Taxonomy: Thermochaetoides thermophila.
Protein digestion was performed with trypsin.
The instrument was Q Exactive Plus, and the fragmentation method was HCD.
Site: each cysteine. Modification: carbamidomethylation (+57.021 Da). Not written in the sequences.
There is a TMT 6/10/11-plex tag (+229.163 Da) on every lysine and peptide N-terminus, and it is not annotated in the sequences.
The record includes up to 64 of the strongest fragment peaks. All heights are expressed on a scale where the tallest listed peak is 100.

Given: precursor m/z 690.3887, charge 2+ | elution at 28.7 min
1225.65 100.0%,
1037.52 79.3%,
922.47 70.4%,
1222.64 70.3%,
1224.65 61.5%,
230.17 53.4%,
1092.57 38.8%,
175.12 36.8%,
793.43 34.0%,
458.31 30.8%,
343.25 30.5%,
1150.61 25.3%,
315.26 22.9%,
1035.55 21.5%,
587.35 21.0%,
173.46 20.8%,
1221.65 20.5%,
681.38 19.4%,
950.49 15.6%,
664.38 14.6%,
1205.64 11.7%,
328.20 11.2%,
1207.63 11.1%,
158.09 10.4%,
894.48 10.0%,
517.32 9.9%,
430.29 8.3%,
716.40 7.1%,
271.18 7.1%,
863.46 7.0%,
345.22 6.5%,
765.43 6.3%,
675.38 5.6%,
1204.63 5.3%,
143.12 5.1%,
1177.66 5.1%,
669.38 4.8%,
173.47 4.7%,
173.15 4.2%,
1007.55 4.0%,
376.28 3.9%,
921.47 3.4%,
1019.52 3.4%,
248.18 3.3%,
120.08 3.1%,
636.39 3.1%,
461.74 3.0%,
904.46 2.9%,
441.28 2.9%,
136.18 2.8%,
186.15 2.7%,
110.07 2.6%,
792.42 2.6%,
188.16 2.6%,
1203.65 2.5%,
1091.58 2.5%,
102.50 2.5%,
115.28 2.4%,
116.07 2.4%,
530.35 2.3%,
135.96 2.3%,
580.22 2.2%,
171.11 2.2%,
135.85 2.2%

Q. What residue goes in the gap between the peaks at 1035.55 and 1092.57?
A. Peak-to-peak difference 57.02; matches glycine (G), residue mass 57.02.

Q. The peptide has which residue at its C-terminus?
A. Arginine, i.e. R.

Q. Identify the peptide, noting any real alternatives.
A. ISSFEELGLR (very strong)

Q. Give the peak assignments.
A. 1037.52 [y9+] | 922.47 [b6+] | 230.17 [intact tag] | 1092.57 [b8+] | 175.12 [y1+] | 793.43 [b5+] | 458.31 [y4+] | 343.25 [b1+] | 315.26 [a1+] | 1035.55 [b7+] | 587.35 [y5+] | 681.38 [precursor-H2O++] | 950.49 [y8+] | 664.38 [b4+] | 328.20 [y3-NH3+] | 158.09 [y1-NH3+] | 894.48 [a6+] | 517.32 [b3+] | 430.29 [b2+] | 716.40 [y6+] | 271.18 [y2-NH3+] | 863.46 [y7+] | 345.22 [y3+] | 765.43 [a5+] | 143.12 [internal LG-CO] | 1007.55 [a7+] | 1019.52 [y9-H2O+] | 120.08 [imm. F] | 636.39 [a4+] | 904.46 [b6-H2O+] | 441.28 [y4-NH3+] | 171.11 [internal LG]

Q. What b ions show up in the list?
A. b1, b2, b3, b4, b5, b6, b7 and b8.

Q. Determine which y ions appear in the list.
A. y1, y3, y4, y5, y6, y7, y8 and y9.

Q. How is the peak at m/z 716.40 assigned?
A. Identity of m/z 716.40: y6+ - the last 6 residues (EELGLR), charge 1+.